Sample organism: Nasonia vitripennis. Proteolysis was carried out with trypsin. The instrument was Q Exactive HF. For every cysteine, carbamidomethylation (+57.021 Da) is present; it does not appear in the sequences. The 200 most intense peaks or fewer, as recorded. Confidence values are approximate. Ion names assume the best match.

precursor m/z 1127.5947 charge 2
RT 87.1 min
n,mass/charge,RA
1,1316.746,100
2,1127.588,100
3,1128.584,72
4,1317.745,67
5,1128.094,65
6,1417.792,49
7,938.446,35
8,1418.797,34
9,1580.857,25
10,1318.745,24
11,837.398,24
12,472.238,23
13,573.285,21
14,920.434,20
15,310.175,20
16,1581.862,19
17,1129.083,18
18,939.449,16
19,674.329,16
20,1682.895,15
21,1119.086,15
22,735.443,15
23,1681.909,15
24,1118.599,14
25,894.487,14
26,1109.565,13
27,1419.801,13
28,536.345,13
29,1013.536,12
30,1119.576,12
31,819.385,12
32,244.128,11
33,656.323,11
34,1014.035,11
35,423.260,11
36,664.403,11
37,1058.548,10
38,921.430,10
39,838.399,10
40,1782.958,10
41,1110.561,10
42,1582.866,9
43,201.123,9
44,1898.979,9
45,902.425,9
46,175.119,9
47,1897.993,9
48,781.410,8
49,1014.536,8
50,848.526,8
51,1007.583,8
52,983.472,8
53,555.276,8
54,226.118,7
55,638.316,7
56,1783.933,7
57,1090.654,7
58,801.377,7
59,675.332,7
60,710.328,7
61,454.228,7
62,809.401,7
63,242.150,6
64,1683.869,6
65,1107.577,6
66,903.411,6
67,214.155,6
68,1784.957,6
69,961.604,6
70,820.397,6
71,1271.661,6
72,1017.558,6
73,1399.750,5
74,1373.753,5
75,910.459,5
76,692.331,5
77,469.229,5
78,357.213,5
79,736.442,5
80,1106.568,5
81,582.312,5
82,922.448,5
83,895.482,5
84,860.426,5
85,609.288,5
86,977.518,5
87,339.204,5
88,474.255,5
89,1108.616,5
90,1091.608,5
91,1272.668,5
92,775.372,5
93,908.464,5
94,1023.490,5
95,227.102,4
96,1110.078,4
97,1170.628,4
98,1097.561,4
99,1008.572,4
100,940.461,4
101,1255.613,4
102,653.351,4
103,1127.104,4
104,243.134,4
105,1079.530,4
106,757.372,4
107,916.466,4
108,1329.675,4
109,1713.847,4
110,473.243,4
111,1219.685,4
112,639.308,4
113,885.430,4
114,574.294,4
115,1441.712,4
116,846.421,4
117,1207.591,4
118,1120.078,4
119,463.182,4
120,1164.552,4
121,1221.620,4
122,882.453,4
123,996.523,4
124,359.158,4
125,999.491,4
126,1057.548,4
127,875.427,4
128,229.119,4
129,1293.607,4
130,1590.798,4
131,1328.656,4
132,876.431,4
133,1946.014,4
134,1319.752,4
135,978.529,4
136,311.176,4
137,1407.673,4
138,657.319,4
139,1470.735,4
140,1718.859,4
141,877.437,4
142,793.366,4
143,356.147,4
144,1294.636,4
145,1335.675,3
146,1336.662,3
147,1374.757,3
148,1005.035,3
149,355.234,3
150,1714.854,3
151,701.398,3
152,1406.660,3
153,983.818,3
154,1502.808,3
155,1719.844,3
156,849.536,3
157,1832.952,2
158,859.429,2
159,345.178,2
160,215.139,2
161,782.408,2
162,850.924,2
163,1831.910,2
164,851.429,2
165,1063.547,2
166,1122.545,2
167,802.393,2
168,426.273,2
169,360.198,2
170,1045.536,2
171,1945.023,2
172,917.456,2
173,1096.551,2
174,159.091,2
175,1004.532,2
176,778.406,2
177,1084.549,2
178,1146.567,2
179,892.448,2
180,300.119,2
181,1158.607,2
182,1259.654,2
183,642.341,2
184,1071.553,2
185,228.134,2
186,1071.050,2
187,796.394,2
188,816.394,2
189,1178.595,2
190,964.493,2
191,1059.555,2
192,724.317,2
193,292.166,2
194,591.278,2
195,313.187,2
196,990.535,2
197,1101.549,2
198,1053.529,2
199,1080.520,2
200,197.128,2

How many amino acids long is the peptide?
Residue count: 19.

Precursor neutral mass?
Mass (neutral) 2253.175 Da, computed as (m/z − 1.00728) × 2.

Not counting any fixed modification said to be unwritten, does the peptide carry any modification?
No, none.

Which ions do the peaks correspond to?
- y2, 310.175
- y3, 423.260
- y4, 536.345
- y5, 664.403
- y6, 735.443
- y7, 848.526
- y8, 961.604
- y9, 1090.654
- y10, 1219.685
- y11, 1316.746
- y12, 1417.792
- y13, 1580.857
- y14, 1681.909
- y15, 1782.958
- y16, 1897.993
- y17(2+), 1013.536
- y18(2+), 1071.050
- b2, 229.119
- b3, 357.213
- b4, 472.238
- b5, 573.285
- b6, 674.329
- b7, 837.398
- b8, 938.446
- b10, 1164.552
- b11, 1293.607
- b12, 1406.660
- b14, 1590.798
- b15, 1718.859
- b16, 1831.910
- b16(2+), 916.466
- b17, 1945.023
- y2-18, 292.166
- y17-18(2+), 1004.532
- y17-17(2+), 1005.035
- b3-18, 339.204
- b4-18, 454.228
- b5-18, 555.276
- b6-18, 656.323
- b7-18, 819.385
- b8-18, 920.434
- b15-18(2+), 850.924
- b17-17(2+), 964.493
- b18-18(2+), 1045.536
- a2, 201.123
- a7, 809.401
- parent-18(2+), 1118.599
- parent-17(2+), 1119.086
- int. QL-28, 214.155
- int. EL-28, 215.139
- int. PE, 227.102
- int. QL, 242.150
- int. EL, 243.134
- int. DK, 244.128
- int. LAQ, 313.187
- int. KDT, 345.178
- int. QLL, 355.234
- int. PEE, 356.147
- int. DKD, 359.158
- int. LLAQ, 426.273
- int. PEEL, 469.229
- int. PEELL, 582.312
- int. PEELLA, 653.351
- y2 M+1, 311.176
- b4 M+1, 473.243
- b5 M+1, 574.294
- b6 M+1, 675.332
- y6 M+1, 736.442
- b7 M+1, 838.399
- y7 M+1, 849.536
- b15-18(2+) M+1, 851.429
- b8-18 M+1, 921.430
- b8 M+1, 939.449
- b8 M+2, 940.461
- y17(2+) M+1, 1014.035
- y17(2+) M+2, 1014.536
- y18(2+) M+1, 1071.553
- y11 M+1, 1317.745
- y11 M+2, 1318.745
- y11 M+3, 1319.752
- b12 M+1, 1407.673
- y12 M+1, 1418.797
- y12 M+2, 1419.801
- y13 M+1, 1581.862
- y13 M+2, 1582.866
- b17 M+1, 1946.014

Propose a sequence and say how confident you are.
{"LDKDTTYTPEELLAQLLYK": "99%"}

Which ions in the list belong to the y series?
y2, y3, y4, y5, y6, y7, y8, y9, y10, y11, y12, y13, y14, y15, y16, y17 and y18.